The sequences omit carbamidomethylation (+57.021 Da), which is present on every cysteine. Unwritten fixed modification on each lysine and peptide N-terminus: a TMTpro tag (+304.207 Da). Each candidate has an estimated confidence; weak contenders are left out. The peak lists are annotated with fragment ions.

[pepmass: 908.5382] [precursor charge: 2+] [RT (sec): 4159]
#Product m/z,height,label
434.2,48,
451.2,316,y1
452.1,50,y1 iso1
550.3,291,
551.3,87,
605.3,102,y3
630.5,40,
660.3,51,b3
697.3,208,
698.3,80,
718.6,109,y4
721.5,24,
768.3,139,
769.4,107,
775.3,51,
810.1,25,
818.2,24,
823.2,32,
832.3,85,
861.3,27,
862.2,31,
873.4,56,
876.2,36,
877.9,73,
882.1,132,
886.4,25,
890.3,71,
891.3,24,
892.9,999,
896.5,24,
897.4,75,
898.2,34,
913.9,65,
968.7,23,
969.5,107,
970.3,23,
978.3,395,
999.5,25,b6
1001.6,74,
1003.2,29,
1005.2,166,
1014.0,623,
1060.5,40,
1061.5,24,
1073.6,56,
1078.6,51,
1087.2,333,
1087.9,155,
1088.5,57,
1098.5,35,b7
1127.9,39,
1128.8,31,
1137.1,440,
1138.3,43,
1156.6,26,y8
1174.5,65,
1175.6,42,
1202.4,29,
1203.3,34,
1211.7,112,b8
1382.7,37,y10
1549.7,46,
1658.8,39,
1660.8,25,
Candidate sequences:
  EPEPLEVLPGK [90%]
Chemical formula: C71[13C]14H140N14[15N]4O24; Calculated mass: 1815.0639 Da; Error: -1.1 ppm; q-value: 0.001; From protein: Titin (TTN, Q8WZ42); Protein's organism: Homo sapiens

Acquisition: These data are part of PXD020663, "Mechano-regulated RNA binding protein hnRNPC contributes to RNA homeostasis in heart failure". In terms of species, the sample is from Homo sapiens. The proteins underwent trypsin digestion. For these measurements the instrument was Orbitrap Fusion Lumos and fragmentation was done by CID. Fragment m/z values are accurate only to about 0.5.